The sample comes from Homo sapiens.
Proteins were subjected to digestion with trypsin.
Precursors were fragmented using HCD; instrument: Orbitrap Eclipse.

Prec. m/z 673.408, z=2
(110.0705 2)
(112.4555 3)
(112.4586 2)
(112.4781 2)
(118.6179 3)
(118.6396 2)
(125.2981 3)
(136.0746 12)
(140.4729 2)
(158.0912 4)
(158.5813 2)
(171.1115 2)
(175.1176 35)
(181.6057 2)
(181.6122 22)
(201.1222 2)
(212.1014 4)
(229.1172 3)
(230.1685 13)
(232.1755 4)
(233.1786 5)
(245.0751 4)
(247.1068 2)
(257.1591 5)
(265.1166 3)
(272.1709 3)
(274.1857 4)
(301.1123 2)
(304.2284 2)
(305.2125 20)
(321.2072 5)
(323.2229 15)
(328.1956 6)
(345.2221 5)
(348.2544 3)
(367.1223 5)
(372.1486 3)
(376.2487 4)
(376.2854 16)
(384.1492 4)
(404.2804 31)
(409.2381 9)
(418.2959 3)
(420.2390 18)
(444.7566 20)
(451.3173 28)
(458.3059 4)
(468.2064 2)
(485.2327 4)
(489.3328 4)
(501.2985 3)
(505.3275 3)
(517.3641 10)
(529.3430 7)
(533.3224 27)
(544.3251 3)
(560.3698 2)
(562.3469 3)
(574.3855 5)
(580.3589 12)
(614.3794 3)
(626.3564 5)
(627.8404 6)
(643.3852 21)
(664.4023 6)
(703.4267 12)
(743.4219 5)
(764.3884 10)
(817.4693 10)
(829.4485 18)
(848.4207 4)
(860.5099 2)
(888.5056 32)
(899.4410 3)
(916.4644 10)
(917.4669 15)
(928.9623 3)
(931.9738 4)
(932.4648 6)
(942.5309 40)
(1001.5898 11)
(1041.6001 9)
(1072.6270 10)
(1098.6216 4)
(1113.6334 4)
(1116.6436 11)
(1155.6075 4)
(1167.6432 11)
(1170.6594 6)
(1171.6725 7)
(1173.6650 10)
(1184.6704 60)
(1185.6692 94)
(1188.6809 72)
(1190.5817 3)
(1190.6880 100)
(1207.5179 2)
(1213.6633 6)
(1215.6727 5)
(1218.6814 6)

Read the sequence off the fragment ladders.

The precursor at m/z 673.408, charge 2+, has a neutral mass of 1344.801 Da.

Here is the y series, read from the C-terminus and starting from water plus a proton (19.018):
y1 175.1176: +156.0998 = R
y2 274.1857: +99.0681 = V
y3 345.2221: +71.0364 = A
y4 458.3059: +113.0838 = L/I
y5 529.3430: +71.0371 = A
y6 643.3852: +114.0422 = N
y? 829.4485: +186.0633 = a mass that would fit W, or A + D, or E + G
y? 942.5309: +113.0824 = L/I
Gap between the last y ion and the whole peptide (MH+): 403.28 = V with the terminal +304.21

b ladder, read from the N-terminal end, beginning with a proton (1.007):
b1 404.2804: +403.2731 = V with the terminal +304.21
b2 517.3641: +113.0837 = L/I
b3 574.3855: +57.0214 = G
b4 703.4267: +129.0412 = E
b5 817.4693: +114.0426 = N
b6 888.5056: +71.0363 = A
b7 1001.5898: +113.0842 = L/I
b8 1072.6270: +71.0372 = A
Whole peptide (MH+, less water) minus the last b ion: 255.17 = a mass that would fit R + V

The peptide that matches is [TMTpro]-VLGENAIAVR, with a calculated mass of 1344.805 Da. The masses do not tell L from I, so that choice is not read from the ladders.

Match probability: 99%
Fragment ions: 175.1176 [y1 +R] | 274.1857 [y2 +V] | 345.2221 [y3 +A] | 458.3059 [y4 +I] | 529.3430 [y5 +A] | 643.3852 [y6 +N] | 829.4485 [y8 +GE] | 942.5309 [y9 +L] | 404.2804 [b1 +[TMTpro]-V] | 517.3641 [b2 +L] | 574.3855 [b3 +G] | 703.4267 [b4 +E] | 817.4693 [b5 +N] | 888.5056 [b6 +A] | 1001.5898 [b7 +I] | 1072.6270 [b8 +A] | 158.0912 [y1-NH3] | 257.1591 [y2-NH3] | 328.1956 [y3-NH3] | 626.3564 [y6-NH3] | 376.2854 [a1] | 860.5099 [a6] | 664.4023 [precursor-H2O 2+] | 301.1123 [internal GEN] | 372.1486 [internal GENA] | 305.2125 [whole tag]